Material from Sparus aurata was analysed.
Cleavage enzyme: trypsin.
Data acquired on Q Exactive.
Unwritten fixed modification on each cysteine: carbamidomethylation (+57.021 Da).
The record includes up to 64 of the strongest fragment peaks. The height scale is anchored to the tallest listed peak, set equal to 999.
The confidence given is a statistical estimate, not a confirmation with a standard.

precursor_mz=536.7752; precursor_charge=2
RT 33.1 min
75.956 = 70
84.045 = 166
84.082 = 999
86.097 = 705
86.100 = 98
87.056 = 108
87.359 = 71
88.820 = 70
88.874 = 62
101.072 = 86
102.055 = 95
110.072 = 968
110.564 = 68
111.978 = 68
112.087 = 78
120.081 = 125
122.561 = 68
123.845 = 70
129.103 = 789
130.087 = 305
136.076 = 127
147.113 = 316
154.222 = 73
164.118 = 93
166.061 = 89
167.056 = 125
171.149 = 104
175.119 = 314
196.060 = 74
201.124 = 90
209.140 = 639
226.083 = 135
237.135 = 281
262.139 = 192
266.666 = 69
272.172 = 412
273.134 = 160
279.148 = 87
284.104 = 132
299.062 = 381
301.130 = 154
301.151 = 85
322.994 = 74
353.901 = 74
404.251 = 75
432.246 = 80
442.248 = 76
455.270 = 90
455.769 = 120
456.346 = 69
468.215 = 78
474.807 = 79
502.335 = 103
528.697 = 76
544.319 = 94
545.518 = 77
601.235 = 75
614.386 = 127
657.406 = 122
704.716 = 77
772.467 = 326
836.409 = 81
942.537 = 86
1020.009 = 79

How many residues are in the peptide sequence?
Length: 9 residues.

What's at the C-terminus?
It is lysine (K).

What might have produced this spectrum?
HVQFEGLDK
Estimated confidence: 0.95
Also possible: -

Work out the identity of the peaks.
147.113	y1
262.139	y2
432.246	y4
836.409	y7
237.135	b2
129.103	y1-H2O
130.087	y1-NH3
209.140	a2
84.045	immonium E-H2O
84.082	immonium K-NH3
86.097	immonium L/I
101.072	immonium Q
102.055	immonium E
110.072	immonium H
120.081	immonium F